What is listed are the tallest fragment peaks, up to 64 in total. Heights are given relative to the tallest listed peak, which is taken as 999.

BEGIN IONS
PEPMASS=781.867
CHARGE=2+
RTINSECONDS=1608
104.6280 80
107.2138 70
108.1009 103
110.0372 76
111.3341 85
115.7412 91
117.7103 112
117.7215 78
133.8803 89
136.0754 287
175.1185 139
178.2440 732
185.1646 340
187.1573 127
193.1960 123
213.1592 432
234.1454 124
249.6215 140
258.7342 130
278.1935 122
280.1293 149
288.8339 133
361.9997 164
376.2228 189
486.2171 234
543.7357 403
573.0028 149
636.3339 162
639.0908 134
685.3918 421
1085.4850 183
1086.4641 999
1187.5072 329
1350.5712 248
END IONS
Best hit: VIYTPN[Deamidated]SEC[Carbamidomethyl]SVHR
Chance of being right: 0.50
Precursor neutral mass: 1561.719 Da
Assigned peaks:
1086.4641  y9
213.1592  b2
543.7357  y9^2
185.1646  a2
1187.5072  y10
136.0754  immonium Y
1350.5712  y11
376.2228  b3
175.1185  y1

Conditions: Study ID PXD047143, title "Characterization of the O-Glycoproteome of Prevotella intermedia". Taxon: Prevotella intermedia ATCC 25611 = DSM 20706. Experimental condition: strain: ATCC 25611. Protein cleavage by trypsin. Measured on Orbitrap Fusion Lumos.